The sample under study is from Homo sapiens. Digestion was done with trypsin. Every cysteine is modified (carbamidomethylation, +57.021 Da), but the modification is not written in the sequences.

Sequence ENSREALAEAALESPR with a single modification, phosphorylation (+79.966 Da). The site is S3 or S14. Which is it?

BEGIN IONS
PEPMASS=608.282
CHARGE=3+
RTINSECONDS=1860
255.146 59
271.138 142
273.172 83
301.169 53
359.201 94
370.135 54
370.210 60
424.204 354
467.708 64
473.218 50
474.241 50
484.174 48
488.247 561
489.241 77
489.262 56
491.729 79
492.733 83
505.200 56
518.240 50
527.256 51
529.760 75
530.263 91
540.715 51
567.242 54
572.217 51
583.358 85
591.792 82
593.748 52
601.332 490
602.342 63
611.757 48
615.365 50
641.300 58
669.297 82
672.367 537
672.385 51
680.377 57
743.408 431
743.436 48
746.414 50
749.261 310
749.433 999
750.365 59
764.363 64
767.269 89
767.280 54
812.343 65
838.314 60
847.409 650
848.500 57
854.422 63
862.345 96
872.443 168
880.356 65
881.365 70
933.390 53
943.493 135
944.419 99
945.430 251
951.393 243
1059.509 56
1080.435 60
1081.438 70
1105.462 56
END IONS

Placement on S3 fits y4+ at 488.247, y5+ at 601.332 and y6+ at 672.367; placement on S14 does not. The position is S3, as in ENS[Phospho]REALAEAALESPR.

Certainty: 0.99
Identified fragments: 847.409 [y15++]; 488.247 [y4+]; 672.367 [y6+]; 601.332 [y5+]; 743.408 [y7+]; 749.261 [b6-H2O+]; 951.393 [b8+]; 872.443 [y8+]; 943.493 [y9+]; 862.345 [b7-H2O+]; 359.201 [y3+]; 767.269 [b6+]; 669.297 [b6-H3PO4+]; 491.729 [b9-H3PO4++]; 1081.438 [b9+ M+1]; 881.365 [b7+ M+1]; 880.356 [b7+]; 1080.435 [b9+]; 255.146 [y2-NH3+]; 567.242 [b10-H2O++]; 301.169 [y5++]; 933.390 [b8-H2O+]; 540.715 [b9++]; 527.256 [b10-H3PO4++]; 611.757 [b11++]